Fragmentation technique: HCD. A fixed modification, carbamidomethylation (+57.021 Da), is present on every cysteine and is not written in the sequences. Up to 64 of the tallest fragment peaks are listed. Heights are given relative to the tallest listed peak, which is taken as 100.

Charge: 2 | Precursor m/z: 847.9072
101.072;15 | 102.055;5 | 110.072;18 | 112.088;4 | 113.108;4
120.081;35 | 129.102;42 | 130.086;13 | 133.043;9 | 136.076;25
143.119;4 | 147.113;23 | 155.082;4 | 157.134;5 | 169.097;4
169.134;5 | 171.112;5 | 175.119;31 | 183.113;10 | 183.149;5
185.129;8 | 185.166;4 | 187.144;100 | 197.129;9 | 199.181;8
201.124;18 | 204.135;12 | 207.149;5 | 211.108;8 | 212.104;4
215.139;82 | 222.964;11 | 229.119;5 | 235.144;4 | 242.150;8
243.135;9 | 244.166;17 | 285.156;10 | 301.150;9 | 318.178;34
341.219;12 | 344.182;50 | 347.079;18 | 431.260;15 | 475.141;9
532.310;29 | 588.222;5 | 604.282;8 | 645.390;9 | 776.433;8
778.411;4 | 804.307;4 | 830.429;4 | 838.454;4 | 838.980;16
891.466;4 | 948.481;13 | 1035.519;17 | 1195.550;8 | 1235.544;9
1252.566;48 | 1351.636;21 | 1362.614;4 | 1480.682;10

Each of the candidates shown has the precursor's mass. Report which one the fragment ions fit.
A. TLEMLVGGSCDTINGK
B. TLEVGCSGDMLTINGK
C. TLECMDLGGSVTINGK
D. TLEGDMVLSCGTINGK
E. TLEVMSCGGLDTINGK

Candidate B, TLEVGCSGDMLTINGK. Matched b and y fragment ions: 9 for A, 16 for B, 9 for C, 9 for D and 10 for E.

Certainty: high
What each peak is:
147.113	y1+
204.135	y2+
318.178	y3+
431.260	y4+
532.310	y5+
645.390	y6+
776.433	y7+
891.466	y8+
948.481	y9+
1035.519	y10+
1195.550	y11+
1252.566	y12+
1351.636	y13+
1480.682	y14+
215.139	b2+
344.182	b3+
129.102	y1-H2O+
130.086	y1-NH3+
301.150	y3-NH3+
1235.544	y12-NH3+
197.129	b2-H2O+
187.144	a2+
201.124	internal EV-CO
211.108	internal EV-H2O
229.119	internal EV
243.135	internal LE
285.156	internal ING
102.055	Imm-E
133.043	Imm-C(cam)